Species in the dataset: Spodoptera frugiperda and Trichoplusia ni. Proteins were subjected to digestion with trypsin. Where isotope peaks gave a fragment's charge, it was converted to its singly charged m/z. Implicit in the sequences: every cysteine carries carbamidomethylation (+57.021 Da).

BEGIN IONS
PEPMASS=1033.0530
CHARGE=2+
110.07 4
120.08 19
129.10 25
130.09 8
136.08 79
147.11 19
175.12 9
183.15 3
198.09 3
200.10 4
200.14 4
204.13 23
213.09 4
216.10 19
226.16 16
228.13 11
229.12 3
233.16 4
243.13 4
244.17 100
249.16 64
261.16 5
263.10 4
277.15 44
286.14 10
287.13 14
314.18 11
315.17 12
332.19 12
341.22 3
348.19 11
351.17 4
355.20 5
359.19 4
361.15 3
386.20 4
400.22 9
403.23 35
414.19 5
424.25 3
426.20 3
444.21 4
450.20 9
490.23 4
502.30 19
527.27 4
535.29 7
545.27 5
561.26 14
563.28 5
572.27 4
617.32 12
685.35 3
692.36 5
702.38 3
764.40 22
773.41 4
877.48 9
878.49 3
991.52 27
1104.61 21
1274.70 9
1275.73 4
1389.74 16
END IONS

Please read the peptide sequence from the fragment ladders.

The precursor ion at m/z 1033.0530 carries charge 2+, so its neutral mass is 2064.091 Da.

Stepping through the y ions from the C-terminus, beginning from water plus a proton (19.018):
y1 147.11: +128.09 = K
y2 204.13: +57.02 = G
y3 332.19: +128.06 = Q
y4 403.23: +71.04 = A
y5 502.30: +99.07 = V
y6 617.32: +115.02 = D
y7 764.40: +147.08 = F
y8 877.48: +113.08 = L/I
y9 991.52: +114.04 = N
y10 1104.61: +113.09 = L/I
y12 1274.70: +170.09 = a gap that could be A + V, or G + L/I
y13 1389.74: +115.04 = D
Delta mass, final y ion to intact peptide (MH+): 675.36 = an unassigned stretch

The b series is read from the N-terminus and starts from a proton (1.007):
b2 277.15: +276.14 = a gap that could be L/I + Y
b3 348.19: +71.04 = A
b 563.28: +215.09 = a gap that could be N + T, or Q + S

b 563.28 plus y 1389.74 differs from the neutral mass plus two protons by 113.09 = L/I

Partial sequence: {276.14}A{215.09}LD{170.09}LNLFDVAQGK. I and L are not distinguished.

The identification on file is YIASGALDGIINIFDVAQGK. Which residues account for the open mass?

276.14 Da is YI, whose residues add up to 276.147.
215.09 Da is SGA, whose residues add up to 215.091.
170.09 Da is GI, whose residues add up to 170.106.
The whole peptide comes to 2064.089 Da, against 2064.091 measured.

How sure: 0.99
Annotated peaks: 120.08 -> imm F, 129.10 -> y1-18, 130.09 -> y1-17, 136.08 -> imm Y, 147.11 -> y1, 198.09 -> internal ASG-18, 200.10 -> internal AQ, 200.14 -> internal IN-28, 204.13 -> y2, 216.10 -> internal ASG, 228.13 -> internal IN, 229.12 -> internal LD, 233.16 -> internal IF-28, 249.16 -> a2, 261.16 -> internal IF, 263.10 -> internal FD, 277.15 -> b2, 286.14 -> internal LDG, 287.13 -> internal ASGA, 314.18 -> y3-18, 315.17 -> y3-17, 332.19 -> y3, 341.22 -> internal IIN, 348.19 -> b3, 386.20 -> y4-17, 403.23 -> y4, 490.23 -> internal NIFD, 502.30 -> y5, 545.27 -> b6-18, 563.28 -> b6, 617.32 -> y6, 764.40 -> y7, 877.48 -> y8, 991.52 -> y9, 1104.61 -> y10, 1274.70 -> y12, 1389.74 -> y13